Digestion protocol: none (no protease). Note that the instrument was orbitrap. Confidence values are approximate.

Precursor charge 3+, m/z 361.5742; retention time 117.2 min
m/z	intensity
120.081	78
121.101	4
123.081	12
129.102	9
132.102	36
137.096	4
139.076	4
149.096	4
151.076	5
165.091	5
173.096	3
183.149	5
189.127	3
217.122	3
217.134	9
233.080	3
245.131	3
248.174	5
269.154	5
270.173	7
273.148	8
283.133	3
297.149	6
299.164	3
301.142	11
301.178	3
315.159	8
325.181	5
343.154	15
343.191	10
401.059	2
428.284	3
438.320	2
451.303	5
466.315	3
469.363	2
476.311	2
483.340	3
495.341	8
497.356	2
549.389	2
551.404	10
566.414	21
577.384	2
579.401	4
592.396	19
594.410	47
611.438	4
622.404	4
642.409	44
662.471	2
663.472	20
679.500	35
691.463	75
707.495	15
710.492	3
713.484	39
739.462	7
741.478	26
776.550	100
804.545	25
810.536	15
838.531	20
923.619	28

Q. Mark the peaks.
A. y1+ +L 132.102 | y6+ 710.492 | b2+ +FP 245.131 | b5+ +KLR 642.409 | b6+ +V 741.478 | b7+ +P 838.531 | b8++ +I 476.311 | a2+ 217.134 | a6+ 713.484 | a7+ 810.536 | internal LRVP 466.315 | internal PKLR 495.341 | internal KLRV 497.356 | internal PKLRV 594.410 | internal PKLRVP 691.463 | immonium F 120.081

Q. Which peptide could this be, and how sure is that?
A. FPKLRVPIL
Estimated confidence: confident, 99%
Other candidates: none

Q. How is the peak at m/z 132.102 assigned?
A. Peak at m/z 132.102, assigned y1+: the last residue (L), charge 1+.

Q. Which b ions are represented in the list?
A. b2, b5, b6, b7 and b8.

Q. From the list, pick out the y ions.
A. y1 and y6.